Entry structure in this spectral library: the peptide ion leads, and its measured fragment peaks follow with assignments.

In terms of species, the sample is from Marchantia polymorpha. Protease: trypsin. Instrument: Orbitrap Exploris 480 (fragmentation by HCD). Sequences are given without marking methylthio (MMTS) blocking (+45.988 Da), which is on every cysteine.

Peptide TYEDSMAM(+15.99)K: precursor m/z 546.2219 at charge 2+
[237.123, 100.0] = a2, [763.327, 25.2] = y7-CH4SO, [136.075, 20.8] = Imm-Y, [827.326, 18.5] = y7, [265.118, 15.9] = b2,
[698.283, 9.6] = y6, [634.285, 9.5] = y6-CH4SO, [294.147, 8.7] = y2, [745.317, 7.0], [583.257, 6.8] = y5,
[365.184, 6.6] = y3, [129.102, 6.5] = y1-H2O, [519.258, 6.3] = y5-CH4SO, [192.102, 5.1], [193.097, 4.5],
[809.316, 4.2] = y7-H2O, [147.113, 3.8] = y1, [230.150, 3.7] = y2-CH4SO, [301.187, 3.6] = y3-CH4SO, [926.387, 2.7] = y8-CH4SO,
[990.387, 2.5] = y8, [732.402, 2.5], [293.113, 2.4] = internal-YE, [369.140, 2.4], [496.225, 2.3] = y4,
[890.462, 2.3], [516.176, 2.3], [445.137, 2.2], [977.504, 2.1], [332.107, 2.0] = internal-EDS,
[219.113, 2.0], [534.185, 2.0], [130.086, 1.8] = y1-NH3, [175.119, 1.8], [174.091, 1.7],
[405.143, 1.6] = internal-DSMA, [219.079, 1.5] = internal-SM, [517.308, 1.5], [463.149, 1.5] = internal-EDSM, [397.672, 1.4],
[173.128, 1.4], [314.098, 1.4] = internal-EDS-H2O, [432.227, 1.4] = y4-CH4SO, [247.107, 1.3] = b2-H2O, [201.123, 1.3],
[617.221, 1.3], [675.380, 1.2], [334.106, 1.2] = internal-DSM, [588.344, 1.1], [290.117, 1.1] = internal-SMA,
[736.305, 1.1], [680.274, 1.0] = y6-H2O, [677.294, 1.0]
Confidence: very strong, 99%